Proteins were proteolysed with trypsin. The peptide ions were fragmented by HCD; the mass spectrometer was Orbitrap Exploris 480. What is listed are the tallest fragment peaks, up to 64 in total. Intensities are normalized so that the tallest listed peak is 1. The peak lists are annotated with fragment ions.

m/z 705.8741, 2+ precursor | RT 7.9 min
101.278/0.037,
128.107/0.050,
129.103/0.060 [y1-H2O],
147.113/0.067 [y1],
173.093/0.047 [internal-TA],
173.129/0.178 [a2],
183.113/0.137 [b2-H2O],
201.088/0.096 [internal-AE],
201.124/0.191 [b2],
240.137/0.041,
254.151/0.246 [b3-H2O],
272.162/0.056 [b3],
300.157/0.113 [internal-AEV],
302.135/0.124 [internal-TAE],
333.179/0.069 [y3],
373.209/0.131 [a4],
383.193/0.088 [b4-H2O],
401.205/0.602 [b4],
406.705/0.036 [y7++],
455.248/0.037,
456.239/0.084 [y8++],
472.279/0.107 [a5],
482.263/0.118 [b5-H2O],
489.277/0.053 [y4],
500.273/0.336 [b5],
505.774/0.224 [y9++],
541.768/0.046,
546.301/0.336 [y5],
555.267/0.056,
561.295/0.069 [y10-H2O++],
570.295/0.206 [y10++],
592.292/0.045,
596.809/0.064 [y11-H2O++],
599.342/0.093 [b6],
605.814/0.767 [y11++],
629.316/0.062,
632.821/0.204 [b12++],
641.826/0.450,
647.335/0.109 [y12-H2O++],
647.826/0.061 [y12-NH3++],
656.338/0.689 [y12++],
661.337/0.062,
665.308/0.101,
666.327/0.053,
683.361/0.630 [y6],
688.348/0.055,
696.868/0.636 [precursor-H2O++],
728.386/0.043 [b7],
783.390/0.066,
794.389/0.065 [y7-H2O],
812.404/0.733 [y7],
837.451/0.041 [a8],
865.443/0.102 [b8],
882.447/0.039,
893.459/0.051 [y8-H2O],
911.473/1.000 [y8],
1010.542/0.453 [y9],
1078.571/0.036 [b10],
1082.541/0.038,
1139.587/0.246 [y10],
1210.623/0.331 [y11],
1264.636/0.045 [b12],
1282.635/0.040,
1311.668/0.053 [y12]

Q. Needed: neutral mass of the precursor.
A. 1409.734 Da, obtained as 2 × (m/z − 1.00728).

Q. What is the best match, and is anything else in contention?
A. VTAEVVEHGRGEK
Certainty: high, 99%

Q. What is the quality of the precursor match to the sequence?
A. The calculated m/z is 705.8704, so the error is +5.2 ppm.